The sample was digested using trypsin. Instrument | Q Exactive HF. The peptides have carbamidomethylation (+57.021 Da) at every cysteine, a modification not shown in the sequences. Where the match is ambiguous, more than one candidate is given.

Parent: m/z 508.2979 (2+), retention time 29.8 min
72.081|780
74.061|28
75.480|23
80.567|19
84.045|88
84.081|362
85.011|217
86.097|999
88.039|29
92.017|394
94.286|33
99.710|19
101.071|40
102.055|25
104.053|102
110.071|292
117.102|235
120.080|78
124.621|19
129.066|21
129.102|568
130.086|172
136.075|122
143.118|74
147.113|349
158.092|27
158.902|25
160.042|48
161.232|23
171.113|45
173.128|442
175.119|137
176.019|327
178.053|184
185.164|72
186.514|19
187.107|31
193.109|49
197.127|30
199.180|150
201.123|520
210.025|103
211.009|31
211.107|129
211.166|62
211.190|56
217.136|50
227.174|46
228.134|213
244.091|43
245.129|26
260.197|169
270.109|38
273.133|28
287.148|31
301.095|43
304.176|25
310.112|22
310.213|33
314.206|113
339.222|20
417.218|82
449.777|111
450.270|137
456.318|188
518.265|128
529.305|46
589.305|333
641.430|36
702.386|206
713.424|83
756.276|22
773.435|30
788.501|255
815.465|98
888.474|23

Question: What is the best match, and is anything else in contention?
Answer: TVIIATGGAGR
Reliability: confident

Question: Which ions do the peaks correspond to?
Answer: 175.119: y1 | 417.218: y5 | 518.265: y6 | 589.305: y7 | 702.386: y8 | 815.465: y9 | 201.123: b2 | 314.206: b3 | 713.424: b8 | 158.092: y1-NH3 | 74.061: a1 | 173.128: a2 | 72.081: V immonium | 86.097: L/I immonium

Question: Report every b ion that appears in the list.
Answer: b2, b3 and b8.

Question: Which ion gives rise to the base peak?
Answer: m/z 86.097 is due to L/I immonium, that is, the immonium ion of leucine or isoleucine.

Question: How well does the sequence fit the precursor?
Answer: Error -0.9 ppm vs. calculated m/z 508.2984.